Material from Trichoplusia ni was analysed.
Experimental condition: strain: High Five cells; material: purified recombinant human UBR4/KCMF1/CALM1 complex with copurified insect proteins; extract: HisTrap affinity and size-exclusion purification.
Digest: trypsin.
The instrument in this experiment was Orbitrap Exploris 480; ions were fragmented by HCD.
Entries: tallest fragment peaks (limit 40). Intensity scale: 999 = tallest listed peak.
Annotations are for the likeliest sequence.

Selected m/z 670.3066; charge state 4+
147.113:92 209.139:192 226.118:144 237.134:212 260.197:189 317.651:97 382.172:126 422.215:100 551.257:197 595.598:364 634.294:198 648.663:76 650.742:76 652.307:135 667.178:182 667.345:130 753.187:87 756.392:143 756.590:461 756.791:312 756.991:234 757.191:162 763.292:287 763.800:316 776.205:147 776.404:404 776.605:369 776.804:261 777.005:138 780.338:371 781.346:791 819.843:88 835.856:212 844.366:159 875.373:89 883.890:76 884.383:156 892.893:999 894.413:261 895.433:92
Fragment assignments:
y1: 147.11
y2: 260.20
y12 2+: 780.34
y13 2+: 844.37
y14 2+: 892.89
y14 3+: 595.60
b2: 237.13
b4: 422.22
b5: 551.26
b6: 652.31
b7: 781.35
y13-NH3 2+: 835.86
y14-H2O 2+: 883.89
y14-NH3 2+: 884.38
b6-H2O: 634.29
b6-H2O 2+: 317.65
b7-H2O 2+: 382.17
a2: 209.14
internal PQ: 226.12
Putative IDs:
#1 HVNAETELPQGEEQHC[Carbamidomethyl]QRC[Carbamidomethyl]DIK | probable, 90%
Mods: carbamidomethylation on C16 and carbamidomethylation on C19
Calculated mass: 2677.1973 Da
Precursor mass error: -0.0 ppm
Explained intensity: 53%
Bonds covered: 10 of 21
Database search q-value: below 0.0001
Protein match: Zinc finger protein 613-like isoform X1 (LOC113494092, A0A7E5VIF8)
Organism: Trichoplusia ni
Neutral mass: 2677.197 Da